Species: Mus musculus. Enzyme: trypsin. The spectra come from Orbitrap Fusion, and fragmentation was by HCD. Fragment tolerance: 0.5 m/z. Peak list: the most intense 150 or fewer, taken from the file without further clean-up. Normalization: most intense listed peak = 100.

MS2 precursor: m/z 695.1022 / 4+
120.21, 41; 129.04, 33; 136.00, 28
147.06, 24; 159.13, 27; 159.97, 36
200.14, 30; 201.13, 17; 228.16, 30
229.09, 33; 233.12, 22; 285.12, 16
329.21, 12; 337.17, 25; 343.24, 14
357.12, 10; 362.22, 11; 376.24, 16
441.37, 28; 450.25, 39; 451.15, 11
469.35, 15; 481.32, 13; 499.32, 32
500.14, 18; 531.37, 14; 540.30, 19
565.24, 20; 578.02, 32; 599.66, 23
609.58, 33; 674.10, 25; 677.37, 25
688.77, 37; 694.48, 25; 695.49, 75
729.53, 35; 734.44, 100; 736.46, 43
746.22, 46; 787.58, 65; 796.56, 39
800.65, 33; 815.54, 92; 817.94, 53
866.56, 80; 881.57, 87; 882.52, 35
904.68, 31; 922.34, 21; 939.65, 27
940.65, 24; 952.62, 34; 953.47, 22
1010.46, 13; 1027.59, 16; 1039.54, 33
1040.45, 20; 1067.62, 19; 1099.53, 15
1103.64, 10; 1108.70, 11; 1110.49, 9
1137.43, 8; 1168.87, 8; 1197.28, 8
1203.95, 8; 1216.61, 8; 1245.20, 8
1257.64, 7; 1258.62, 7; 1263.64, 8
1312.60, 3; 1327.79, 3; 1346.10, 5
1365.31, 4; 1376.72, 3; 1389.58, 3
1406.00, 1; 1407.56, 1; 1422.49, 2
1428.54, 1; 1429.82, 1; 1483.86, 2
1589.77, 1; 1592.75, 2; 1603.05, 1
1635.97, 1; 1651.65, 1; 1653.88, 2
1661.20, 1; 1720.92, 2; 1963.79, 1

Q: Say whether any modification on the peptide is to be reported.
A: No, nothing to report.

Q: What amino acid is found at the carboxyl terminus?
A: Lysine, symbol K.

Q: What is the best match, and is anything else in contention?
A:
1. NLDKSIDNKALYDTFSAFGNILSCK	very high, 99%

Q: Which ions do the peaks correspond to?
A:
734.44,y7+
881.57,y8+
787.58,b14-H2O++
746.22,b13++
120.21,Imm-F
796.56,b14++
450.25,y4+
688.77,b12++
882.52,y8+ M+1
952.62,y9+
609.58,b16+++
1039.54,y10+
904.68,b16-H2O++
228.16,b2+
200.14,a2+
136.00,Imm-Y
441.37,y8++
939.65,y17++
337.17,y3+
677.37,y6+
147.06,y1+
233.12,y2-NH3+
953.47,y9+ M+1
1040.45,y10+ M+1
540.30,b5-H2O+
343.24,b3+
531.37,b14+++
451.15,y4+ M+1
1110.49,y20++
1720.92,b15-H2O+